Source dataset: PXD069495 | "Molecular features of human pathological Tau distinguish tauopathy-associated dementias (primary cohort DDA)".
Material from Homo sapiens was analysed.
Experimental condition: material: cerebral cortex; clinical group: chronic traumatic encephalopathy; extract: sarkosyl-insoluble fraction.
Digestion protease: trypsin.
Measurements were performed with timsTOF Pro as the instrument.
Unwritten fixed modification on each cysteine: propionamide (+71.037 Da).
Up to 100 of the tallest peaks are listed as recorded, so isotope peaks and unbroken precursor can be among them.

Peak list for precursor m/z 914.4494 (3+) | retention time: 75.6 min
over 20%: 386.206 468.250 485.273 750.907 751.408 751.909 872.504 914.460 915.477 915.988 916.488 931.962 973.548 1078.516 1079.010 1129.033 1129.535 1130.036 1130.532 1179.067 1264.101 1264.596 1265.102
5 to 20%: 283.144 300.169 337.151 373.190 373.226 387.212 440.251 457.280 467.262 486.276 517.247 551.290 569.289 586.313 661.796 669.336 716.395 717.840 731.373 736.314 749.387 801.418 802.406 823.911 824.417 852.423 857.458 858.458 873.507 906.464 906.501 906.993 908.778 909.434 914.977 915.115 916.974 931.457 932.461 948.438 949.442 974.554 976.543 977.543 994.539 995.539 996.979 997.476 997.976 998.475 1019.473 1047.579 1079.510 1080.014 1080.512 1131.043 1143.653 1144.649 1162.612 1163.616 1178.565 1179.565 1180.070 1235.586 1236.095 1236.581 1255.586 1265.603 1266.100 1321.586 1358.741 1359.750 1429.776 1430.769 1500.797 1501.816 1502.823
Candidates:
#1 TLGNVTYMSQVLIQCAGSEEKNER 0.99
Modifications: only the fixed ones
Molecular formula: C114H189N33O41S2
Bonds covered: 12 of 23
From protein: Rho guanine nucleotide exchange factor 7 (ARHGEF7, Q14155)
Position in protein: 476-499
Observed mass: 2740.326 Da
Order not fixed by the main ion series: T1-L2, S9-Q10, V11-L12, Q14-C15, G17-R24
Assigned peaks: b4+ 386.206 | b4+ isotope 387.212 | a5+ 457.280 | b5-H2O+ 467.262 | b5-NH3+ 468.250 | b5+ 485.273 | b5+ isotope 486.276 | b6-NH3+ 569.289 | b6+ 586.313 | y12++ 717.840 | b7-H2O+ 731.373 | b7+ 749.387 | y14++ 823.911 | y14++ isotope 824.417 | precursor-NH3+++ 908.778 | y16++ 931.457 | y8+ 948.438 | y8+ isotope 949.442 | y17++ 996.979 | y17++ isotope 997.476 | y17++ 2nd isotope 997.976 | y17++ 3rd isotope 998.475 | y9+ 1019.473 | y18++ 1078.516 | y18++ isotope 1079.010 | y18++ 2nd isotope 1079.510 | y18++ 3rd isotope 1080.014 | y19++ 1129.033 | y19++ isotope 1129.535 | y19++ 2nd isotope 1130.036 | y19++ 3rd isotope 1130.532 | y20++ 1178.565 | y20++ isotope 1179.067 | y20++ 2nd isotope 1179.565 | y20++ 3rd isotope 1180.070 | y21++ 1235.586 | y21++ isotope 1236.095 | y22-NH3++ 1255.586 | y22++ 1264.101 | y22++ isotope 1264.596 | y22++ 2nd isotope 1265.102 | y22++ 3rd isotope 1265.603 | y11+ 1321.586